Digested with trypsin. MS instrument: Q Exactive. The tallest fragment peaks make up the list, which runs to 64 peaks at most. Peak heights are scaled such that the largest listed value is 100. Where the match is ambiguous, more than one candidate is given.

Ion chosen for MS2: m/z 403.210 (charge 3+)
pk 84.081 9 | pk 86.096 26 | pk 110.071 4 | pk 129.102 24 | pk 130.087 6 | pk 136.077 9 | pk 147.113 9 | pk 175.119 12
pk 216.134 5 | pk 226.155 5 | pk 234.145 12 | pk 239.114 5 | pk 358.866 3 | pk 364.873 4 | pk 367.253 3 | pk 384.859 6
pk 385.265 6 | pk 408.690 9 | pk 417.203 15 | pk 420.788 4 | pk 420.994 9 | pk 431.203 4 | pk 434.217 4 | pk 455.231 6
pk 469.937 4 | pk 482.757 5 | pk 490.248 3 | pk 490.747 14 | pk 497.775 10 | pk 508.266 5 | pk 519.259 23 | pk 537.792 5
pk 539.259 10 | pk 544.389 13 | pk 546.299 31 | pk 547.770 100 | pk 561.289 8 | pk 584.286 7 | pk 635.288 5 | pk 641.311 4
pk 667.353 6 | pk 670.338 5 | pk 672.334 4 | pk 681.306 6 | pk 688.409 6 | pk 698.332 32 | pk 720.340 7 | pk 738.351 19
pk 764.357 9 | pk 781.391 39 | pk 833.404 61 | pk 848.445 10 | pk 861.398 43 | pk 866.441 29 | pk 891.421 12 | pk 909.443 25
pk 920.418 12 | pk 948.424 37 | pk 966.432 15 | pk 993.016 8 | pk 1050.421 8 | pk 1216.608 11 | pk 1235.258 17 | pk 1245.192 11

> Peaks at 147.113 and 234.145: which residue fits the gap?
Subtraction gives 87.032, which matches the residue mass of serine (S) (87.032).

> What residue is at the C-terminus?
K, that is, lysine.

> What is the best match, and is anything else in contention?
* IGGAQNRNYSK: 0.99

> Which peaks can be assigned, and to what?
K-NH3 immonium	84.081
L/I immonium	86.096
y_1-H2O	129.102
y_1-NH3	130.087
Y immonium	136.077
y_1	147.113
y_2-H2O	216.134
y_2	234.145
internal RNY	434.217
y_7++	455.231
y_8++	490.747
y_9++	519.259
y_10-NH3++	539.259
y_10++	547.770
y_5	667.353
y_6-NH3	764.357
y_6	781.391
y_7	909.443

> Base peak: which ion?
The peak at m/z 547.770 is assigned to y_10++, which represents the last 10 residues (GGAQNRNYSK), charge 2+.

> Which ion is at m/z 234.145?
That peak, m/z 234.145, is y_2: the last 2 residues (SK), charge 1+.

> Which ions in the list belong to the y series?
y1, y2, y5, y6, y7, y8, y9 and y10.